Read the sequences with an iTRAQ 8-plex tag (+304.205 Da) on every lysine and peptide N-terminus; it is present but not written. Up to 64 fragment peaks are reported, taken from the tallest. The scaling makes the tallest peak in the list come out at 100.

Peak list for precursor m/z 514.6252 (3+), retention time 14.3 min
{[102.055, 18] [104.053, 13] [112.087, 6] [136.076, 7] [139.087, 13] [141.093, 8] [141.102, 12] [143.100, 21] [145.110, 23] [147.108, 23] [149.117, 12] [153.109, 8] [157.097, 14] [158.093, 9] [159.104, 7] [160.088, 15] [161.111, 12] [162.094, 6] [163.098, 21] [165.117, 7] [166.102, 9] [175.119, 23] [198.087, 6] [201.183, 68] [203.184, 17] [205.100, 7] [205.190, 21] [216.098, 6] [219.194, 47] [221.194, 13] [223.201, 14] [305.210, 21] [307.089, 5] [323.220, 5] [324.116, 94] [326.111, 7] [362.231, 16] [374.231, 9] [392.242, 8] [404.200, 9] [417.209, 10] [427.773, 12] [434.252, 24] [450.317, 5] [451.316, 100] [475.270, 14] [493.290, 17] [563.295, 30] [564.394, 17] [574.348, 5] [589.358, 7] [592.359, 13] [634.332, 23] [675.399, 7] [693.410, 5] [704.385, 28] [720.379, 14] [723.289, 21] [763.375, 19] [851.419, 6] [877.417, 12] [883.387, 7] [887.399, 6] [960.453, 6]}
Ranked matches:
1) EEAENTLK - firm, 99%
Modifications: only the fixed ones
Error: -1.3 ppm
Share of listed intensity explained: 25%
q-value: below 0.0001
Measured neutral mass: 1540.854 Da
Annotated peaks:
{[102.055, 18](imm(E)) [104.053, 13](unassigned) [112.087, 6](unassigned) [136.076, 7](unassigned) [139.087, 13](unassigned) [141.093, 8](unassigned) [141.102, 12](unassigned) [143.100, 21](unassigned) [145.110, 23](unassigned) [147.108, 23](unassigned) [149.117, 12](unassigned) [153.109, 8](unassigned) [157.097, 14](unassigned) [158.093, 9](unassigned) [159.104, 7](unassigned) [160.088, 15](unassigned) [161.111, 12](unassigned) [162.094, 6](unassigned) [163.098, 21](unassigned) [165.117, 7](unassigned) [166.102, 9](unassigned) [175.119, 23](unassigned) [198.087, 6](unassigned) [201.183, 68](unassigned) [203.184, 17](unassigned) [205.100, 7](unassigned) [205.190, 21](unassigned) [216.098, 6](unassigned) [219.194, 47](unassigned) [221.194, 13](unassigned) [223.201, 14](unassigned) [305.210, 21](tag ion) [307.089, 5](unassigned) [323.220, 5](unassigned) [324.116, 94](unassigned) [326.111, 7](unassigned) [362.231, 16](unassigned) [374.231, 9](unassigned) [392.242, 8](unassigned) [404.200, 9](unassigned) [417.209, 10](unassigned) [427.773, 12](unassigned) [434.252, 24](b1) [450.317, 5](unassigned) [451.316, 100](y1) [475.270, 14](unassigned) [493.290, 17](unassigned) [563.295, 30](b2) [564.394, 17](y2) [574.348, 5](unassigned) [589.358, 7](unassigned) [592.359, 13](unassigned) [634.332, 23](b3) [675.399, 7](unassigned) [693.410, 5](unassigned) [704.385, 28](unassigned) [720.379, 14](unassigned) [723.289, 21](unassigned) [763.375, 19](b4) [851.419, 6](unassigned) [877.417, 12](b5) [883.387, 7](unassigned) [887.399, 6](unassigned) [960.453, 6](b6-H2O)}

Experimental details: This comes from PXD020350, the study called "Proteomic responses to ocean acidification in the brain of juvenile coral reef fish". Sample origin: Acanthochromis polyacanthus. Sample details: material: whole brain; time: juvenile, 5 weeks old; extract: protein, tryptic peptides, SCX fractionated; mixed channels: control and elevated CO2 (short-term, long-term, inter-generational) for sensitive and tolerant parental phenotypes. The peptides result from digestion with trypsin. Spectra from Q Exactive HF.